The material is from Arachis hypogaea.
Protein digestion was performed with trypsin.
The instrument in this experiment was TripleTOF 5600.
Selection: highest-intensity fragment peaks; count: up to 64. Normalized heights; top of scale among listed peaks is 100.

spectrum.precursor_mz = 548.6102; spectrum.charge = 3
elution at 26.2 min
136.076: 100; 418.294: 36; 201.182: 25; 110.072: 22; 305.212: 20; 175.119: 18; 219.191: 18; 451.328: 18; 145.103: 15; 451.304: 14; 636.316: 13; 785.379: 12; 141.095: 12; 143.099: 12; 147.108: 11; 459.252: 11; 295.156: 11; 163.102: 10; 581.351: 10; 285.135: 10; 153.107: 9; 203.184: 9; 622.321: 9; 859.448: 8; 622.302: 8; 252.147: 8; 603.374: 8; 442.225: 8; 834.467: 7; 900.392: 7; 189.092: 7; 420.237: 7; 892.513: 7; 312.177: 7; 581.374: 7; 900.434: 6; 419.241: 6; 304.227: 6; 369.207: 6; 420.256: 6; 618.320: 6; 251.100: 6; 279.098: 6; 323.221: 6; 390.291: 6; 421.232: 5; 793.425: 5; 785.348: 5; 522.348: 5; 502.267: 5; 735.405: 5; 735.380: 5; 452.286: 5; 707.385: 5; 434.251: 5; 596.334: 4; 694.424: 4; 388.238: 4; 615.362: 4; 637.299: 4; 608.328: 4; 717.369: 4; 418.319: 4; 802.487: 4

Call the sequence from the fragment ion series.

Neutral precursor mass: 1642.809 Da, from m/z 548.6102 at charge 3+.

y ions, from the C-terminus, starting at water plus a proton (19.018):
y1 175.119: +156.101 = R
y2 312.177: +137.058 = H
y3 459.252: +147.075 = F
y4 622.302: +163.050 = Y
y5 785.379: +163.077 = Y
y6 900.392: +115.013 = D
Difference between MH+ and the last y ion: 743.42 = an unread stretch

b ladder as read from the N-terminus, with a proton (1.007) as the base:
b1 418.294: +417.287 = L/I with the terminal +304.21
b2 581.351: +163.057 = Y
b4 859.448: +278.097 = perhaps D + Y, or F + M (order unknown)

The complement of y 900.392 lies 163.08 from b 581.351: Y

It matches (itraq8)-LYYDYYFHR, which is 1642.809 Da by calculation. The mass differences alone cannot distinguish L from I.

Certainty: 99%
Marked peaks:
110.072 → immonium H
136.076 → immonium Y
175.119 → y1
295.156 → y2-NH3
305.212 → intact tag
312.177 → y2
418.294 → b1
442.225 → y3-NH3
459.252 → y3
581.351 → b2
622.302 → y4
785.379 → y5
859.448 → b4
900.392 → y6